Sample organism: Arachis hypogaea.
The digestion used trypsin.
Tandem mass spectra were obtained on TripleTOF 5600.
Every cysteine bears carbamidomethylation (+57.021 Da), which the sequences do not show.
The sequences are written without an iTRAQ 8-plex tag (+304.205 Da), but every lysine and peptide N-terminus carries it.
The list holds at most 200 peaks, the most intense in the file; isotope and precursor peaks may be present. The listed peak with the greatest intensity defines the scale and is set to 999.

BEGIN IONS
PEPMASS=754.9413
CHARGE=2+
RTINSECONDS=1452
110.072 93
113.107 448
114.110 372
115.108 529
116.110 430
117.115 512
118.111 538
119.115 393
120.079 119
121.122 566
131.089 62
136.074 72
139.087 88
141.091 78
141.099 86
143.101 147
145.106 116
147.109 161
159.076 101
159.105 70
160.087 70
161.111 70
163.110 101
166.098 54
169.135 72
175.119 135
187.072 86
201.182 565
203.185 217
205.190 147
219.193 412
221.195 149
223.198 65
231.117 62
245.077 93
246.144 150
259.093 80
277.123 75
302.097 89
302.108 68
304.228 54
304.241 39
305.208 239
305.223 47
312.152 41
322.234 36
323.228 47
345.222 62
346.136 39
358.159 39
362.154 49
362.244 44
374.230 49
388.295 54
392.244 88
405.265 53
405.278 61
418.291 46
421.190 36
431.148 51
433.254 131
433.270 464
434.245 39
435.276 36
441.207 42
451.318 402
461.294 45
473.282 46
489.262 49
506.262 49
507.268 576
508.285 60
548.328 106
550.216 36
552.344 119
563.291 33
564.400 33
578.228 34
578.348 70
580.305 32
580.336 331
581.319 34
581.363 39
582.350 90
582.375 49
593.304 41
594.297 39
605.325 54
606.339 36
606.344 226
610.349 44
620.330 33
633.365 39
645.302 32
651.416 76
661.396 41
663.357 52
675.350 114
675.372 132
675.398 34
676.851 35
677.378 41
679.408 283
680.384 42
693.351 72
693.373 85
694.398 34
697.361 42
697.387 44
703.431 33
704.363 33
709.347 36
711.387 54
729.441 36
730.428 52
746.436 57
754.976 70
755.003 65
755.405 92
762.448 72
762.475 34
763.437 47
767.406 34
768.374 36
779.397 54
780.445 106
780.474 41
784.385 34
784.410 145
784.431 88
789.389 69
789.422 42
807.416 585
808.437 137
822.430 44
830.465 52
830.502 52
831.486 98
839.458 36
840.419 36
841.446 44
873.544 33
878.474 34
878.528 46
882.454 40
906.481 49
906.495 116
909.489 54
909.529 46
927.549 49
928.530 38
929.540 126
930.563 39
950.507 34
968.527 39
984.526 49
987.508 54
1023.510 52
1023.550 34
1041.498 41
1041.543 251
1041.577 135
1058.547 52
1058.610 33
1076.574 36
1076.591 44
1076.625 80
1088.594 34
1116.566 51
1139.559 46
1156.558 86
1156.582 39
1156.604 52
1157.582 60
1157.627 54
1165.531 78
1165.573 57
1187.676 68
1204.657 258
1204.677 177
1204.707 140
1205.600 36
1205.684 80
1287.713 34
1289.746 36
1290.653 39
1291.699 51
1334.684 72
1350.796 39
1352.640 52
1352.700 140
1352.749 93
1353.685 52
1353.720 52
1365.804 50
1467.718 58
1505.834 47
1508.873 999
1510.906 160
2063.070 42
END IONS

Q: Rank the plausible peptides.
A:
1. QFVTFMK (0.99)

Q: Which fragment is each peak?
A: precursor 1508.873, reporter 121.122, reporter 118.111, reporter 115.108, reporter 117.115, b1 433.270, reporter 113.107, reporter 116.110, y1 451.318, reporter 119.115, reporter 114.110, b2 580.336, b3 679.408, b6-NH3 1041.543, y5 929.540, a2 552.344, b4 780.445, y2 582.350, y6 1076.625, a3 651.416, b4-H2O 762.448, a1 405.278, precursor-NH3^2+ 746.436, y4 830.465, b6 1058.547, b4-NH3 763.437, b3-H2O 661.396, y6-H2O 1058.610

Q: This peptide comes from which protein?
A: Translationally-controlled tumor protein homolog (Ahy_B09g096458, A0A444XKY6), residues 86 to 92 (not unique: other genes encoding it, 1).